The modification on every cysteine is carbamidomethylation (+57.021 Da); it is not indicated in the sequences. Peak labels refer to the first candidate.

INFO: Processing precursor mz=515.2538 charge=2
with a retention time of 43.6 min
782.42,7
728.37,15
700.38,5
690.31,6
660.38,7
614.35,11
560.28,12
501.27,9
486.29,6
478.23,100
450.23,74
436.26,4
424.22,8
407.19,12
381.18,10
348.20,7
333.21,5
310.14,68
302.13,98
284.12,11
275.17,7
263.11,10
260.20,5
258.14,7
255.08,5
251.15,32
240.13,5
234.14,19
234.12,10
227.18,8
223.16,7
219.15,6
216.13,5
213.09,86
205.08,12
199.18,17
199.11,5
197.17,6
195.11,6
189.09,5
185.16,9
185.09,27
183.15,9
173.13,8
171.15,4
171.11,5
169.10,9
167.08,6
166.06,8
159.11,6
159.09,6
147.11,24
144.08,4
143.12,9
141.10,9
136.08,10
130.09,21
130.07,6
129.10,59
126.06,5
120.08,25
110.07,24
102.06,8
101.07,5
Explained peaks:
mz,ion
205.08,y2 +DA
302.13,y3 +P
251.15,b2 +LH
348.20,b3 +P
560.28,b5 +PD
728.37,b7 +PA
284.12,y3-H2O
223.16,a2
700.38,a7
310.14,internal PPD
381.18,internal PDPA
407.19,internal PPDP
478.23,internal PPDPA
110.07,immonium H
Interpretation: LHPPDPAPDA - 99%
Chemical formula: C46H68N12O15
Share of listed intensity explained: 40%
Backbone bonds with an ion: 5 of 9
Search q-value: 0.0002
Protein's organism: Mus musculus
Observed mass: 1028.493 Da

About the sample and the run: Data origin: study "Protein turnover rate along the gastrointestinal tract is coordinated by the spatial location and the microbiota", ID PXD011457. Organism of origin: Mus musculus. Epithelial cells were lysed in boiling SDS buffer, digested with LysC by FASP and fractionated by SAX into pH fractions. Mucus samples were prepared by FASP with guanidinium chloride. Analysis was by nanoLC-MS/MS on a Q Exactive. Sample conditions: fraction: SAX fraction pH 11. Fragmentation = HCD.